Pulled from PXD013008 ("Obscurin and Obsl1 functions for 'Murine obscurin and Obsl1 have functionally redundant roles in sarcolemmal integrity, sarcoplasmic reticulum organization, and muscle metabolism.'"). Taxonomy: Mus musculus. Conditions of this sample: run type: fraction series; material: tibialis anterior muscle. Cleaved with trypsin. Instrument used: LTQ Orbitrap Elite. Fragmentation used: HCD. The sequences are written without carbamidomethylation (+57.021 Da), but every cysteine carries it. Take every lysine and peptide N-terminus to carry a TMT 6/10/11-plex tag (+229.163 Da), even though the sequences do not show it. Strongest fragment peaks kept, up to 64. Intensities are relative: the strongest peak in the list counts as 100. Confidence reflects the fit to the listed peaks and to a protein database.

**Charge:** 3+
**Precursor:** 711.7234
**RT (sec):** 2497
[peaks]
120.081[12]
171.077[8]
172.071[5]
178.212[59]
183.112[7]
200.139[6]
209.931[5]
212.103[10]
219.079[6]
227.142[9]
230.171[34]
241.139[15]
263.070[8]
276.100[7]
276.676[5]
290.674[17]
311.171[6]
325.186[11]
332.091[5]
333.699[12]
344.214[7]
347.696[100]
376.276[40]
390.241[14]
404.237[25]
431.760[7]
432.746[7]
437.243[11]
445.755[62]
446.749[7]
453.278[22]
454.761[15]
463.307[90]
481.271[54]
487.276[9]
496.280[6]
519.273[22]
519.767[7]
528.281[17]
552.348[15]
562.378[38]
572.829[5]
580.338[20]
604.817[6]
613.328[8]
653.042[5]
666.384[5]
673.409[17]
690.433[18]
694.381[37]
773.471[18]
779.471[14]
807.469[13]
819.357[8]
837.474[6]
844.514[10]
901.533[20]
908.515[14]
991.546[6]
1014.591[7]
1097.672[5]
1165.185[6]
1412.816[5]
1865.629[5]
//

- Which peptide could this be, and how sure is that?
  GGHVNLTM[+15.9949]LGAM[+15.9949]QVSK
Probability: 0.99
Could also be: n/a

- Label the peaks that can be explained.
  347.696	b_5^2+
463.307	y_2
445.755	b_7-18^2+
481.271	b_3
376.276	y_1
562.378	y_3
694.381	b_5
230.171	tag ion
404.237	b_6^2+
453.278	a_3
519.273	b_8-18^2+
580.338	b_4
901.533	y_7-64
773.471	y_5-64
690.433	y_4
673.409	y_4-17
290.674	b_4^2+
528.281	b_8^2+
241.139	b_3^2+
454.761	b_7^2+
552.348	a_4
779.471	a_6
908.515	b_7
807.469	b_6
844.514	y_6-64
613.328	b_10^2+
276.100	int(M[+15.9949]Q)
344.214	b_2
519.767	b_8-17^2+
219.079	int(AM[+15.9949])
604.817	b_10-17^2+
837.474	y_5

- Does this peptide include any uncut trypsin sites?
  No site was missed.

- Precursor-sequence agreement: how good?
  Calculated m/z: 711.7235; error: -0.2 ppm.

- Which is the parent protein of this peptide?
  Succinyl-CoA:3-ketoacid coenzyme A transferase 1, mitochondrial (Oxct1, Q9D0K2), residues 391 to 406.